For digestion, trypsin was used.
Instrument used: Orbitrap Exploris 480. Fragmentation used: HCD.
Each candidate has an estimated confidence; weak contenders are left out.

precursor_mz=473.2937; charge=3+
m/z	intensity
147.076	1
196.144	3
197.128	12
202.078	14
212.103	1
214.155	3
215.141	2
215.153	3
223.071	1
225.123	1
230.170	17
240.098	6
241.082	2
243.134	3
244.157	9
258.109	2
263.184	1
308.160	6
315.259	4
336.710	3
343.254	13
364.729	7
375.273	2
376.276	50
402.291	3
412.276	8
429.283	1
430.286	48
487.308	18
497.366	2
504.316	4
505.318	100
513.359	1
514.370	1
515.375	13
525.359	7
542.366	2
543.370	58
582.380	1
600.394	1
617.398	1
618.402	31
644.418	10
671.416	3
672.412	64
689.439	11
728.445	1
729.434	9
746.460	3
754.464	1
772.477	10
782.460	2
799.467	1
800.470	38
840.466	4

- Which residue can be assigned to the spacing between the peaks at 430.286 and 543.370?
  They sit 113.084 apart, and that matches leucine or isoleucine (L/I) (residue mass 113.084).

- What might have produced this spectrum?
  1. (tmt)-LSLEQIEK(tmt): 0.99

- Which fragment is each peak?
  * 505.318 = y2
* 672.412 = b4
* 543.370 = b3
* 376.276 = y1
* 430.286 = b2
* 800.470 = b5
* 618.402 = y3
* 487.308 = y2-H2O
* 230.170 = intact tag
* 343.254 = b1
* 515.375 = a3
* 644.418 = a4
* 772.477 = a5
* 729.434 = y4-NH3
* 244.157 = y2-H2O(2+)
* 412.276 = b2-H2O
* 525.359 = b3-H2O
* 364.729 = y4-H2O(2+)
* 240.098 = int EQ-H2O
* 315.259 = a1
* 402.291 = a2
* 746.460 = y4
* 243.134 = int LE
* 215.141 = int LE-CO
* 258.109 = int EQ
* 782.460 = b5-H2O
* 728.445 = y4-H2O
* 600.394 = y3-H2O
* 225.123 = int LE-H2O

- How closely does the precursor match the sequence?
  The m/z should be 473.2937 in theory, so the error is -0.1 ppm.

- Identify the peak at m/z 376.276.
  For m/z 376.276, the assignment is y1: the last residue (K), charge 1+.

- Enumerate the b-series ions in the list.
  b1, b2, b3, b4 and b5.